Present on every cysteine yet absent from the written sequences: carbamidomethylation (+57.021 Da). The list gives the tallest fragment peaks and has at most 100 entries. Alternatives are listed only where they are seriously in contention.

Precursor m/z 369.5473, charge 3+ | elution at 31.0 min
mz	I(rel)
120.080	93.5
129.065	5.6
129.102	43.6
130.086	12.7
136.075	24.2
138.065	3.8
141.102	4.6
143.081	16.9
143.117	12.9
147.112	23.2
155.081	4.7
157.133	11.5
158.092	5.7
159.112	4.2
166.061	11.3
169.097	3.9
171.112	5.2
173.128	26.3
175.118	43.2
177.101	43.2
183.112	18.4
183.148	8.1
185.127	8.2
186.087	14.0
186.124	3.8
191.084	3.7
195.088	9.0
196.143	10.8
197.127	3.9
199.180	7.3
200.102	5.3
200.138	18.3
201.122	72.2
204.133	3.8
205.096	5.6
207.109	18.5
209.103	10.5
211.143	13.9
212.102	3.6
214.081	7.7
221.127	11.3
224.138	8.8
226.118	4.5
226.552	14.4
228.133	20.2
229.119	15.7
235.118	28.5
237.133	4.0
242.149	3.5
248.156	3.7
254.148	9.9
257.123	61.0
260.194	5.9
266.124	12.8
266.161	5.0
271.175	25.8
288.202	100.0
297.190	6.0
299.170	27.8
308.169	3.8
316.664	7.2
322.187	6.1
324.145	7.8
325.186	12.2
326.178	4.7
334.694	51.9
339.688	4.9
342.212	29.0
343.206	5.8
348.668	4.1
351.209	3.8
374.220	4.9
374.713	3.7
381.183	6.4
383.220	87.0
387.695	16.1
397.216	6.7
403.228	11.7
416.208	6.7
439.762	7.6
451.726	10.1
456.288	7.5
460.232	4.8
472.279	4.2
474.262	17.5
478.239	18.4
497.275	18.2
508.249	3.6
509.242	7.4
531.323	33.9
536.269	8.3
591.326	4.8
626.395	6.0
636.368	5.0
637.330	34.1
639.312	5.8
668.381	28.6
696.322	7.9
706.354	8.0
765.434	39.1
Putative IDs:
#1 LDLPHKDLR [high, 99%]
Mods: none; Molecular formula: C49H83N15O14; Calculated monoisotopic mass: 1105.6244 Da; Precursor error: -3.9 ppm; Cleavages seen: 8 of 8; Species: Fervidobacterium pennivorans; Neutral mass: 1105.620 Da
Fragment ions: 158.092 [y1-NH3] | 175.118 [y1] | 201.122 [a2] | 229.119 [b2] | 266.161 [y4^2+] | 271.175 [y2-NH3] | 288.202 [y2] | 326.178 [y5-NH3^2+] | 334.694 [y5^2+] | 383.220 [y6^2+] | 403.228 [y3] | 439.762 [y7^2+] | 478.239 [int. PHKD] | 497.275 [y8^2+] | 531.323 [y4] | 591.326 [int. PHKDL] | 668.381 [y5] | 765.434 [y6]

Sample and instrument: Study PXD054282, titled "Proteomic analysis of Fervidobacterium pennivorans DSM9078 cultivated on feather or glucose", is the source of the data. Sample origin: Fervidobacterium pennivorans DSM 9078. Protease used: trypsin. Tandem mass spectra were obtained on Orbitrap Exploris 480.